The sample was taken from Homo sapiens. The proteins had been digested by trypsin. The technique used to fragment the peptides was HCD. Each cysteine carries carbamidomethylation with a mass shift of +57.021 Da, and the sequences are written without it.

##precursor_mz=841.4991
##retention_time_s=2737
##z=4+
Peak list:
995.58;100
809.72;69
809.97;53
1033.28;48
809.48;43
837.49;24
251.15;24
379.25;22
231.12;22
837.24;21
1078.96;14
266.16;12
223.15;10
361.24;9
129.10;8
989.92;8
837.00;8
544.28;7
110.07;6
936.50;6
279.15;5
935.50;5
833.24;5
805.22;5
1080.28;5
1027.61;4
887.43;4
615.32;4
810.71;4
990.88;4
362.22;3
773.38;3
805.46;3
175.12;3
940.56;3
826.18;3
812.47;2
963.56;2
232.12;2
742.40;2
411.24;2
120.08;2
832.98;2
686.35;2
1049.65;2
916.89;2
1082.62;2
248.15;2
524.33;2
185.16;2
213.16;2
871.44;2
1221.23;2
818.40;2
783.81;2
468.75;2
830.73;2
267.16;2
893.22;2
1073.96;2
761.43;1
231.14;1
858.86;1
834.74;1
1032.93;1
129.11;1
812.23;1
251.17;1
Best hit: KHLPASYLYRVVLLRLKLSPKNSAAPSGQR
Assignment confidence: strong
Mods: none | Elemental formula: C153H256N46O39 | Precursor mass error: +6.2 ppm | Backbone bonds with an ion: 9 of 29 | Source protein: Raftlin-2 (RFTN2, Q52LD8) | Protein positions: 90-119 | Precursor neutral mass: 3361.967 Da | Order not shown by the fragments: P4-K21, P26-Q29
Annotation:
110.07  Imm-H
175.12  y1
248.15  b2-H2O
251.15  int. HL
266.16  b2
361.24  b3-H2O
362.22  b3-NH3
379.25  b3
544.28  y5
615.32  y6
686.35  y7
773.38  y8
826.18  b21 3+
837.00  prec-H2O 4+
837.24  prec-NH3 4+
837.49  prec-NH3 4+ iso1
887.43  y9
893.22  b23 3+
916.89  b24 3+
940.56  b25 3+
995.58  y27 3+
1033.28  y28 3+
1078.96  y29 3+